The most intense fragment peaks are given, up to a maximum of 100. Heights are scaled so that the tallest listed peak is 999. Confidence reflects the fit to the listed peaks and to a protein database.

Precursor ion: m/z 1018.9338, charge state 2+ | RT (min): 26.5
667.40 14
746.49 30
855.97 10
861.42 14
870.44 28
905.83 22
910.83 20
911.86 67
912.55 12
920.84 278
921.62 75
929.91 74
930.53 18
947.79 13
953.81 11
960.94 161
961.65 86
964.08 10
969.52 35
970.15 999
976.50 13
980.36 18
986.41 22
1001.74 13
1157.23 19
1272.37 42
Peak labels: b7-98 667.40; y8 746.49; y17-98^2 870.44; y18-98^2 905.83; precursor-98^2 970.15; y12 1272.37
Candidates, best first: {"KAAVLS[Phospho]DS[Phospho]EDDAGNASAKK": "90%"}
Modified residues: phosphorylation on S6 and phosphorylation on S8; Formula: C76H131N23O38P2; Explained intensity: 54%; Protein's organism: Mus musculus; Neutral mass: 2035.853 Da; Residues the ladder does not order: K1-D7, S8-D11, A12-K19

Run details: organism=Mus musculus. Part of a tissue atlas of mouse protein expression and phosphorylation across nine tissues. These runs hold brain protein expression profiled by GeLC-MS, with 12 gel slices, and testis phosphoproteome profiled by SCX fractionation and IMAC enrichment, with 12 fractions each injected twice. Proteolysis: trypsin. The measurements used LTQ Orbitrap as the mass spectrometer and CID for fragmentation. MS2 resolution: low (0.5 m/z tolerance).